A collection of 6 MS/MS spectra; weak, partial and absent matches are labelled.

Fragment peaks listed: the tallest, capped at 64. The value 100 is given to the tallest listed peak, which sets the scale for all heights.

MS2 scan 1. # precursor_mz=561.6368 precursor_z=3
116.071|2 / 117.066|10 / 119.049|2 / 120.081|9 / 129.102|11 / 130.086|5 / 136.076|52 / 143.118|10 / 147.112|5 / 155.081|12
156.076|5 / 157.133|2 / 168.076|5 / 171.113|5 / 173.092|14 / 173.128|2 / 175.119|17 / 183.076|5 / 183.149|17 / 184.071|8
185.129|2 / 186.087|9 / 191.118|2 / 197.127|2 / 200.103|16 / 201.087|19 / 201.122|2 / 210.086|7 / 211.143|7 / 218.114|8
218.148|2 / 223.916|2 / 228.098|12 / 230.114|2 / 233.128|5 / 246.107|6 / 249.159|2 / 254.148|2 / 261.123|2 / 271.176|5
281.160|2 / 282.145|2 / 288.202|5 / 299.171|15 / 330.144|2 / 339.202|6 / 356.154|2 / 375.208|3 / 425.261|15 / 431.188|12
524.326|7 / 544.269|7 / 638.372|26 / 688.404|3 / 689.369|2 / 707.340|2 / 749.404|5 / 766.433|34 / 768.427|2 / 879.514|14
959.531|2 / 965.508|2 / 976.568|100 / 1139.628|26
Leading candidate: [Carbamidomethyl]-STQGIYPLQNVHIR, likely, 75%
Peak annotations: {"175.119": "y1", "288.202": "y2", "425.261": "y3", "524.326": "y4", "638.372": "y5", "766.433": "y6", "879.514": "y7", "976.568": "y8", "1139.628": "y9", "246.107": "b2", "431.188": "b4", "544.269": "b5", "707.340": "b6", "271.176": "y2-NH3", "749.404": "y6-NH3", "375.208": "y6-NH3^2", "959.531": "y8-NH3", "228.098": "b2-H2O", "356.154": "b3-H2O", "117.066": "a1", "218.114": "a2", "143.118": "internal-GI-CO", "171.113": "internal-GI", "183.149": "internal-PL-CO", "186.087": "internal-QG", "211.143": "internal-PL", "230.114": "internal-TQ", "233.128": "internal-YP-CO", "261.123": "internal-YP", "299.171": "internal-QGI", "339.202": "internal-PLQ", "689.369": "internal-PLQNVH", "136.076": "Y immonium"}

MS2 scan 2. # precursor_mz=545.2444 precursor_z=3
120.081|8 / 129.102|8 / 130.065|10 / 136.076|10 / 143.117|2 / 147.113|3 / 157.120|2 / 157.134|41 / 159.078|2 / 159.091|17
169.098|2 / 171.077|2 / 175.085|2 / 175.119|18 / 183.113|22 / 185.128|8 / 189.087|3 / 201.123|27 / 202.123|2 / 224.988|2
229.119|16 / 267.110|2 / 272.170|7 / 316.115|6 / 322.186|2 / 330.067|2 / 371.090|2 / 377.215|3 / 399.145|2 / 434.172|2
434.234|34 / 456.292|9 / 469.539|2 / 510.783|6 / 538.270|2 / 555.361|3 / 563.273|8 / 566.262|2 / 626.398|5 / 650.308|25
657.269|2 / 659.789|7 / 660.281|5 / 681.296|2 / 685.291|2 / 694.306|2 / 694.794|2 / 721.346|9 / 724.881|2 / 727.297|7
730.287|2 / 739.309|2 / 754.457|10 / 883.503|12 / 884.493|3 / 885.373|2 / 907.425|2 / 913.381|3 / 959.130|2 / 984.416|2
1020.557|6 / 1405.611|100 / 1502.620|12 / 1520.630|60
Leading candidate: unassigned

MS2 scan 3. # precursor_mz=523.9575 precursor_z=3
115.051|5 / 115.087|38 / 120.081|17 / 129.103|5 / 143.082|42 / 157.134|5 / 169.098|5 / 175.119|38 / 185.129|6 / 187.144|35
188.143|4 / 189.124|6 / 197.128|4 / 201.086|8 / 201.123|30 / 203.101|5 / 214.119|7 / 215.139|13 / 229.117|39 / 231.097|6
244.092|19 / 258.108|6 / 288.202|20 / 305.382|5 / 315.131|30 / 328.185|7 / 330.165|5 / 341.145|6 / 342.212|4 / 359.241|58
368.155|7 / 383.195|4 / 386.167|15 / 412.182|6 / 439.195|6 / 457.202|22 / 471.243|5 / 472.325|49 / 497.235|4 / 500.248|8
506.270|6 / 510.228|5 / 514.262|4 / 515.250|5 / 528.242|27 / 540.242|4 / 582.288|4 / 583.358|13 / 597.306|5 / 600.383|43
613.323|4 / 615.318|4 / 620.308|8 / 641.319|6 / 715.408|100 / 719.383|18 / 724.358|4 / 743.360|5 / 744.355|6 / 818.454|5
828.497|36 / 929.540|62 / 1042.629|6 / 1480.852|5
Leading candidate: AAAGGEAITLDQLALR, near certain, 99%
Peak annotations: {"175.119": "y1", "288.202": "y2", "359.241": "y3", "472.325": "y4", "600.383": "y5", "715.408": "y6", "828.497": "y7", "929.540": "y8", "1042.629": "y9", "143.082": "b2", "214.119": "b3", "457.202": "b6", "528.242": "b7", "342.212": "y3-NH3", "583.358": "y5-NH3", "439.195": "b6-H2O", "510.228": "b7-H2O", "724.358": "b9-H2O", "115.087": "a2", "500.248": "a7", "115.051": "internal-GG", "157.134": "internal-AI-CO", "185.129": "internal-AI", "187.144": "internal-IT-CO", "197.128": "internal-IT-H2O", "201.086": "internal-EA", "201.123": "internal-LD-CO", "215.139": "internal-IT", "229.117": "internal-LD", "244.092": "internal-DQ", "258.108": "internal-GEA", "315.131": "internal-AGGE", "330.165": "internal-TLD"}

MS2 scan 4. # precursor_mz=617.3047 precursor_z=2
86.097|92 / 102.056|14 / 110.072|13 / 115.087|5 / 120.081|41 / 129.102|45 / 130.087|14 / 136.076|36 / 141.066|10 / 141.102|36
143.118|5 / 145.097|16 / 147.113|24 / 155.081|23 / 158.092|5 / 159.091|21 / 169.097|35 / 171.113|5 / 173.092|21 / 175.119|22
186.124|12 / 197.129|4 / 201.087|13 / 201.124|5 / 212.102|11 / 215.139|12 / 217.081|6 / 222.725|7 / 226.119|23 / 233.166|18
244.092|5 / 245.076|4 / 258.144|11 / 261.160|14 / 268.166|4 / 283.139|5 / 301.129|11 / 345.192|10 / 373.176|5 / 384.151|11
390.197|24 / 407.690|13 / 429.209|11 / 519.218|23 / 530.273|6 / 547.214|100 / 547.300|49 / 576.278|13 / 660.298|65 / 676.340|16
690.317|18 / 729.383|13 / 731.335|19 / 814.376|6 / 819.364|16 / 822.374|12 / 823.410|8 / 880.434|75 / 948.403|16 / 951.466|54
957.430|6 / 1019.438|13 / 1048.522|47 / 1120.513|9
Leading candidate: GGAPAGFEPQFR, near certain, 99%
Peak annotations: {"175.119": "y1", "547.300": "y4", "676.340": "y5", "823.410": "y6", "880.434": "y7", "951.466": "y8", "1048.522": "y9", "283.139": "b4", "530.273": "y4-NH3", "158.092": "a3", "226.119": "internal-GAP", "102.056": "E immonium", "120.081": "F immonium"}

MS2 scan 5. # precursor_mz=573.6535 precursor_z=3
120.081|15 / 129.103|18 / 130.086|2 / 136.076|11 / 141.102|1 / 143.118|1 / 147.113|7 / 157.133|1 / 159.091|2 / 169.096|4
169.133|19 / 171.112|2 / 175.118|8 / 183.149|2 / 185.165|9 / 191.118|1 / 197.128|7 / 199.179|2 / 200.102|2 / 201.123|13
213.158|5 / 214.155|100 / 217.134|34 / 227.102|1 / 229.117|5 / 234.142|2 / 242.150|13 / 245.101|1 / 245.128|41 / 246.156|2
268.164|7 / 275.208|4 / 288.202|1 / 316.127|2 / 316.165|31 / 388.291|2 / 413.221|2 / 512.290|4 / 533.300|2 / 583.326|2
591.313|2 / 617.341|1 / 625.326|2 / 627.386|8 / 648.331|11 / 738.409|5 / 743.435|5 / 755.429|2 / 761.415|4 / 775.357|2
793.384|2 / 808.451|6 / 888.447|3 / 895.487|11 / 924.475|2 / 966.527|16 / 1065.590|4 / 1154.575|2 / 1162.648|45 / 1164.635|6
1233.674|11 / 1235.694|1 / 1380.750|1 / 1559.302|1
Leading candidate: [Carbamidomethyl]-ALPFAPVASGFSEIKK, likely, 70%
Peak annotations: {"147.113": "y1", "275.208": "y2", "388.291": "y3", "808.451": "y7", "895.487": "y8", "966.527": "y9", "1065.590": "y10", "533.300": "y10^2", "1162.648": "y11", "1233.674": "y12", "617.341": "y12^2", "1380.750": "y13", "242.150": "b2", "129.103": "y1-H2O", "130.086": "y1-NH3", "214.155": "a2", "141.102": "internal-AP-CO", "143.118": "internal-VA-CO", "169.096": "internal-AP", "169.133": "internal-PV-CO", "171.112": "internal-VA", "197.128": "internal-PV", "217.134": "internal-PF-CO", "245.128": "internal-PF", "268.164": "internal-APV", "316.165": "internal-PFA", "413.221": "internal-PFAP", "512.290": "internal-PFAPV", "583.326": "internal-PFAPVA", "120.081": "F immonium"}

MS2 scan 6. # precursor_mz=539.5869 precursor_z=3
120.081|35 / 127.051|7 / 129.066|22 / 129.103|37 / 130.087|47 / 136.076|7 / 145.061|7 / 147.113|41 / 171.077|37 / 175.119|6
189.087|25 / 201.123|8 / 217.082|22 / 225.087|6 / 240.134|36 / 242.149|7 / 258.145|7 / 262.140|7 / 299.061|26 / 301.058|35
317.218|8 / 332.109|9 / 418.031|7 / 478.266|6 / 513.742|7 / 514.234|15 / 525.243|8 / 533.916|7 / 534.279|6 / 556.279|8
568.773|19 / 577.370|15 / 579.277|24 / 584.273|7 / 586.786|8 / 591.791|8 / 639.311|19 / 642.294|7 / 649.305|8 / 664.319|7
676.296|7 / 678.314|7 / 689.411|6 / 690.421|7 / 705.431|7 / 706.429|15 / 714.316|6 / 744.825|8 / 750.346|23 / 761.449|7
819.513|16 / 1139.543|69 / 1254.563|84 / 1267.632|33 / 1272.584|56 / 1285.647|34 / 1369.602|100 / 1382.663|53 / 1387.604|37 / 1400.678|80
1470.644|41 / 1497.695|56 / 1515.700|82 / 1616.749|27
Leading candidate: none found

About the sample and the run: Species of origin: Verticillium dahliae JR2. Mycelia grown 2 days in simulated xylem medium in light; GFP-trap pull-down; chloroform-methanol extraction; trypsin digestion with RapiGest; StageTip cleanup; LC-MS/MS on Q Exactive HF (HCD); MaxQuant/Perseus label-free analysis. The enzyme used for digestion was trypsin. Note that the instrument was Q Exactive HF. Peaks come from MaxQuant's processed lists, in which most multiply charged fragments are given as 1+.